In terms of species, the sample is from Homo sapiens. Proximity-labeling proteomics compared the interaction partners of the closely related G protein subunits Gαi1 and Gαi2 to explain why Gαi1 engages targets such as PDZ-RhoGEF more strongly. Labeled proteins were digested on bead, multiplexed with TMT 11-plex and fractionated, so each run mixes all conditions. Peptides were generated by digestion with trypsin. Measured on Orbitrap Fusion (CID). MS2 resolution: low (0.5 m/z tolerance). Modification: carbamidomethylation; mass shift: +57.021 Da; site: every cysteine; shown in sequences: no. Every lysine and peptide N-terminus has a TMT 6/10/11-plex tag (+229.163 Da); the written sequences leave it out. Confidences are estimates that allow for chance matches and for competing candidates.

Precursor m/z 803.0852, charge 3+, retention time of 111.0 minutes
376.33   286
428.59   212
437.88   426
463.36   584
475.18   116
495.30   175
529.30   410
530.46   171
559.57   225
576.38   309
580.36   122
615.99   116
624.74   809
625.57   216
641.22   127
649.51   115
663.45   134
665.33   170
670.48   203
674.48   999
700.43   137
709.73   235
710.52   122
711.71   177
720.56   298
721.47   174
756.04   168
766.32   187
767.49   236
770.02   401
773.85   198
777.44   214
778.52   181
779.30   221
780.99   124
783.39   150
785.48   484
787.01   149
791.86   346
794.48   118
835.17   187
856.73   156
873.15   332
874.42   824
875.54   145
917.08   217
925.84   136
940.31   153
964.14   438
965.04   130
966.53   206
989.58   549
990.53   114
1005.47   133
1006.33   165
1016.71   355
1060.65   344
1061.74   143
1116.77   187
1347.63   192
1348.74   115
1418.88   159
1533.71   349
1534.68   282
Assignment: GEIPEESNYVADPGGSLSK [0.99]
Modifications: only the fixed ones | Error: +0.7 ppm | Matched intensity: 61% | Cleavages seen: 11 of 18 | Protein match: Zinc finger and BTB domain-containing protein 38 (ZBTB38, Q8NAP3) | Species: Homo sapiens | Measured neutral mass: 2406.234 Da
Peak identities: y1 at 376.33 | y7 2+ at 437.88 | y2 at 463.36 | y8 2+ at 495.30 | b3 at 529.30 | b3 iso1 at 530.46 | y3 at 576.38 | y10 2+ at 580.36 | b9-H2O 2+ at 615.99 | b9 2+ at 624.74 | y4 at 663.45 | b10-H2O 2+ at 665.33 | b10 2+ at 674.48 | y5 at 720.56 | y5 iso1 at 721.47 | b12 2+ at 767.49 | y6 at 777.44 | b15 2+ at 873.15 | y7 at 874.42 | y7 iso1 at 875.54 | y16 2+ at 940.31 | b17-H2O 2+ at 964.14 | y8 at 989.58 | y8 iso1 at 990.53 | b18 2+ at 1016.71 | y9 at 1060.65 | y9 iso1 at 1061.74 | b10 at 1347.63 | b10 iso1 at 1348.74 | b12 at 1533.71 | b12 iso1 at 1534.68